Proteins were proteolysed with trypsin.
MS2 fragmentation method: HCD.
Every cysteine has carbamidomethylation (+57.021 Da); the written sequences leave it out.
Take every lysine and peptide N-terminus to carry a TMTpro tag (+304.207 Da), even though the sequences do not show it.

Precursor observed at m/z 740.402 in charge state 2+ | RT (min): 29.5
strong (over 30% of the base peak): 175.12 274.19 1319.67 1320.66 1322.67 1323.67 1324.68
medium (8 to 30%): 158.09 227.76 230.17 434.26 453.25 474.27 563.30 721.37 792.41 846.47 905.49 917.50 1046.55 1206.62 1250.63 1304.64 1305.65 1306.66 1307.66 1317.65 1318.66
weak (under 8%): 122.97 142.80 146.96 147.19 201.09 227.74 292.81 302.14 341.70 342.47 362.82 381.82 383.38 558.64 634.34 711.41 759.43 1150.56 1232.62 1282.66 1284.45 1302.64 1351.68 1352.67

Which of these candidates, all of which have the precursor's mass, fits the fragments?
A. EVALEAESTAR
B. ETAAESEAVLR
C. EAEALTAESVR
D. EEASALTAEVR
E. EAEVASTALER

D fits best. Series b and y, matched ions: 3 for A, 3 for B, 7 for C, 14 for D and 5 for E.

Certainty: 99%
Labelled peaks: 175.12: y1; 274.19: y2; 474.27: y4; 759.43: y7; 846.47: y8; 917.50: y9; 1046.55: y10; 434.26: b1; 563.30: b2; 634.34: b3; 721.37: b4; 792.41: b5; 905.49: b6; 1206.62: b9; 158.09: y1-NH3; 302.14: int. TAE